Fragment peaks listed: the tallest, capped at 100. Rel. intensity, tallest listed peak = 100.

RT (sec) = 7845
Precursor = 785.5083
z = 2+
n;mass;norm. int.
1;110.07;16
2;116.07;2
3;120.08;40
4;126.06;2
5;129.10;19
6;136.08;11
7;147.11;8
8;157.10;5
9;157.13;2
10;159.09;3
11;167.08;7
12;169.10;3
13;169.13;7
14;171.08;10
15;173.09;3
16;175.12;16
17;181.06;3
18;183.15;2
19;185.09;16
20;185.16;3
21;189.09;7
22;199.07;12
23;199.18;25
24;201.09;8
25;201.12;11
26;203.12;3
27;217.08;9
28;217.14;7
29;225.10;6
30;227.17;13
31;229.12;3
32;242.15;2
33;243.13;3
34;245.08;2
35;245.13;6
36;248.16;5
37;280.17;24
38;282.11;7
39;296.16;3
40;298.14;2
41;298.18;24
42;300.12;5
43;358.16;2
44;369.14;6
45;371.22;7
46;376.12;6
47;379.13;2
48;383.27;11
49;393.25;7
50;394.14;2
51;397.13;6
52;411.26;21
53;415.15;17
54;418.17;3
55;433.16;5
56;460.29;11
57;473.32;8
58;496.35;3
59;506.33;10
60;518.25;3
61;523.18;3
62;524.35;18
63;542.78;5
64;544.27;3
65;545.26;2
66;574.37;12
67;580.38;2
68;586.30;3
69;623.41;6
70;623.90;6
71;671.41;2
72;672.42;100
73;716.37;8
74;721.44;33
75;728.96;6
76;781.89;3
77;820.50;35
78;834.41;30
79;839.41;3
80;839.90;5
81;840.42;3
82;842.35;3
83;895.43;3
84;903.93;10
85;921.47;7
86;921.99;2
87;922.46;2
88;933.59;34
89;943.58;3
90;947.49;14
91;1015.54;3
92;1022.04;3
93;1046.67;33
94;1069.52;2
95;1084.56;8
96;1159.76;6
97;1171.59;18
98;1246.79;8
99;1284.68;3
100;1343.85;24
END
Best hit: ILPSILLVFTGLKR
How sure: 99%
PTMs: none; Molecular formula: C76H132N18O17; Precursor error: +0.2 ppm; Bond coverage: 11 of 13; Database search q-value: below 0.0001; Protein: Importin N-terminal domain-containing protein (NEMVEDRAFT_v1g177781, A7RH01); Position in protein: 825-838; Order not shown by the fragments: G11-K13
Matched peaks:
- imm. F, 120.08
- int. PS-CO, 157.10
- int. PS-H2O, 167.08
- y1, 175.12
- int. PS, 185.09
- a2, 199.18
- int. SI, 201.12
- b2, 227.17
- int. LPS-H2O, 280.17
- int. LPS, 298.18
- a4, 383.27
- b4-H2O, 393.25
- b4, 411.26
- y4, 473.32
- a5, 496.35
- b5-H2O, 506.33
- b5, 524.35
- y5, 574.37
- y10++, 580.38
- int. PSILLV, 623.41
- y11++, 623.90
- y12++, 672.42
- y6, 721.44
- y13++, 728.96
- y7, 820.50
- y8, 933.59
- y9, 1046.67
- y10, 1159.76
- y11, 1246.79
- y12, 1343.85
Likely co-fragmented peptide: ESTDIEDMFISHIGAMDTLAR/3 at m/z 784.70, with b2 217.08, b4 433.16, y4 460.29, y8 834.41, y10 1084.56, y11 1171.59, y12 1284.68

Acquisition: Material from Nematostella vectensis was analysed. Digest: trypsin. The mass spectrometer used was Q Exactive, with HCD as the fragmentation method.